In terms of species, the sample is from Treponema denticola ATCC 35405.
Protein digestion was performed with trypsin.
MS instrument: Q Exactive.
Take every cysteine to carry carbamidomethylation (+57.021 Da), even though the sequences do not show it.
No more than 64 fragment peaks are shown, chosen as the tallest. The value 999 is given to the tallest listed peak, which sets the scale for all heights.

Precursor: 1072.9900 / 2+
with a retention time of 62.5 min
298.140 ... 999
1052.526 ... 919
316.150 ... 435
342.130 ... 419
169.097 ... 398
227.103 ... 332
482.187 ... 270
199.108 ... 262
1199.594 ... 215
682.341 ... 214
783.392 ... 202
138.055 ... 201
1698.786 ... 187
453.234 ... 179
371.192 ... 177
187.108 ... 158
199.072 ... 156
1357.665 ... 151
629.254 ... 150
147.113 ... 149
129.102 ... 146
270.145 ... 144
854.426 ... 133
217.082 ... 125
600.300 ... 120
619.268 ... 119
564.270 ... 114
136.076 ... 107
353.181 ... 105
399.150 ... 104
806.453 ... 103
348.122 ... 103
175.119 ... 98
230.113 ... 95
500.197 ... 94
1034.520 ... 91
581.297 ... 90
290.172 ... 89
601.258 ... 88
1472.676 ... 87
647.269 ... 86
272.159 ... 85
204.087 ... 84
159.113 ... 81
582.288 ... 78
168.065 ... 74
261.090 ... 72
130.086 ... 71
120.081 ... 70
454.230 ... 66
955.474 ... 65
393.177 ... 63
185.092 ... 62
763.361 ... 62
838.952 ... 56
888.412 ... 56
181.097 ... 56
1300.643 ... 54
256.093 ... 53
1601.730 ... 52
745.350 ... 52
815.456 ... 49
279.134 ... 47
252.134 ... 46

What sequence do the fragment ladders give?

Precursor (2+) at m/z 1072.9900: neutral mass 2143.965 Da.

Stepping through the y ions from the C-terminus, beginning from water plus a proton (19.018):
y1 147.113: +128.095 = K
y2 290.172: +143.059 = E(+14.02)
y3 453.234: +163.062 = Y
y4 581.297: +128.063 = Q
y5 682.341: +101.044 = T
y6 783.392: +101.051 = T
y7 854.426: +71.034 = A
y8 955.474: +101.048 = T
y9 1052.526: +97.052 = P
y10 1199.594: +147.068 = F
y11 1300.643: +101.049 = T
y12 1357.665: +57.022 = G
y14 1601.730: +244.065 = possibly D + E (order not shown)
y15 1698.786: +97.056 = P
From the final y ion to the full peptide (MH+): 446.19 = a stretch that the mass alone does not identify

Here is the b series, read from the N-terminus and starting from a proton (1.007):
b2 187.108: +186.101 = possibly S + V (order not shown)
b3 316.150: +129.042 = E

b 316.150 plus y 1698.786 differs from the neutral mass plus two protons by 131.04 = M

Result: [186.101]EMP[244.065]GTFPTATTQYE(+14.02)K, incomplete where a mass is shown.

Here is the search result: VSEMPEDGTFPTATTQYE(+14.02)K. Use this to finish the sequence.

The gap of 186.101 is VS, calculated 186.100.
The gap of 244.065 is ED, calculated 244.070.
The whole peptide comes to 2143.962 Da, against 2143.965 measured.

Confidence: fairly high, 90%
Fragment ions: b(3)-H2O = 298.140, y(9) = 1052.526, b(3) = 316.150, internal PED = 342.130, b(2)-H2O = 169.097, internal PE = 227.103, internal PT = 199.108, y(10) = 1199.594, y(5) = 682.341, y(6) = 783.392, y(15) = 1698.786, y(3) = 453.234, internal PTAT = 371.192, b(2) = 187.108, internal SE-H2O = 199.072, y(12) = 1357.665, y(1) = 147.113, y(1)-H2O = 129.102, internal PTA = 270.145, y(7) = 854.426, internal SE = 217.082, y(10)^2 = 600.300, y(4)-NH3 = 564.270, imm(Y) = 136.076, internal PEDG = 399.150, internal SEM = 348.122, internal TQ = 230.113, internal PEDGT = 500.197, y(9)-H2O = 1034.520, y(4) = 581.297, y(2) = 290.172, internal PEDGTF = 647.269, y(2)-H2O = 272.159, a(2) = 159.113, internal EM = 261.090, y(1)-NH3 = 130.086, imm(F) = 120.081, y(8) = 955.474, internal TQY = 393.177, internal PT-H2O = 181.097, y(11) = 1300.643, y(14) = 1601.730, internal PTA-H2O = 252.134